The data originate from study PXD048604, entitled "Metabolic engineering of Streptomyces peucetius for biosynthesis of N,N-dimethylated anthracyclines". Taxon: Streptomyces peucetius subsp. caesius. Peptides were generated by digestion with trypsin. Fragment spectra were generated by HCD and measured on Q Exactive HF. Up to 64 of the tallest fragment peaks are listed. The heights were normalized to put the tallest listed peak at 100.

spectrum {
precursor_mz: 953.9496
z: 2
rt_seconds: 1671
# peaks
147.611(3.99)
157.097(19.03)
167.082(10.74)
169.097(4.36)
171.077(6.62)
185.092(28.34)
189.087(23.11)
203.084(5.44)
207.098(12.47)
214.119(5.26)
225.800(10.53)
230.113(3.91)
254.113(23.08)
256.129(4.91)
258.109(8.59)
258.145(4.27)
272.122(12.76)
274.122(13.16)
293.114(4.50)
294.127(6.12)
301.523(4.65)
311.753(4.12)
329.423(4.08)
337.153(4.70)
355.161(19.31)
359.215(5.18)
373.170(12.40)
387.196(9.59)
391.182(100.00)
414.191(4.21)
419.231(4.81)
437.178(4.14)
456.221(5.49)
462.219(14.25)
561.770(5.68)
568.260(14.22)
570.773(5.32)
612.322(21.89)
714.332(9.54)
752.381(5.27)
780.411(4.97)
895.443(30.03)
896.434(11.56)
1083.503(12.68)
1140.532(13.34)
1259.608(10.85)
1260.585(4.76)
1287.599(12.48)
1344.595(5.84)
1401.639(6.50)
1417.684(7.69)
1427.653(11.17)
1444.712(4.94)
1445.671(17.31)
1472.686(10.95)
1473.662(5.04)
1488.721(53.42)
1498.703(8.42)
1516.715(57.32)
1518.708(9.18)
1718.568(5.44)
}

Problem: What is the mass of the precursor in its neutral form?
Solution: 1905.885 Da, from (m/z − 1.00728) × 2.

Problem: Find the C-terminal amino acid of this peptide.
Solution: T = threonine.

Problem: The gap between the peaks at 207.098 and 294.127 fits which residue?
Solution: The peaks are 87.029 apart, matching serine (S) with residue mass 87.032.

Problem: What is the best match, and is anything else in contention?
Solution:
* [Carbamidomethyl]-VGNQRPADTSGFGTAPSST | probable, 85%

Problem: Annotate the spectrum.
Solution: 207.098 = y2+, 294.127 = y3+, 391.182 = y4+, 462.219 = y5+, 157.097 = b1+, 214.119 = b2+, 456.221 = b4+, 612.322 = b5+, 780.411 = b7+, 895.443 = b8+, 1140.532 = b11+, 570.773 = b11++, 1287.599 = b12+, 1445.671 = b14+, 1516.715 = b15+, 189.087 = y2-H2O+, 373.170 = y4-H2O+, 561.770 = b11-H2O++, 714.332 = b14-H2O++, 1498.703 = b15-H2O+, 1259.608 = a12+, 1417.684 = a14+, 1488.721 = a15+, 167.082 = internal-PS-H2O, 169.097 = internal-PA, 185.092 = internal-PS, 230.113 = internal-GTA, 254.113 = internal-PSS-H2O, 256.129 = internal-APS, 272.122 = internal-PSS

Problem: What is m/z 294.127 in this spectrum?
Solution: Ion y3+ is the peak at m/z 294.127: the last 3 residues (SST), charge 1+.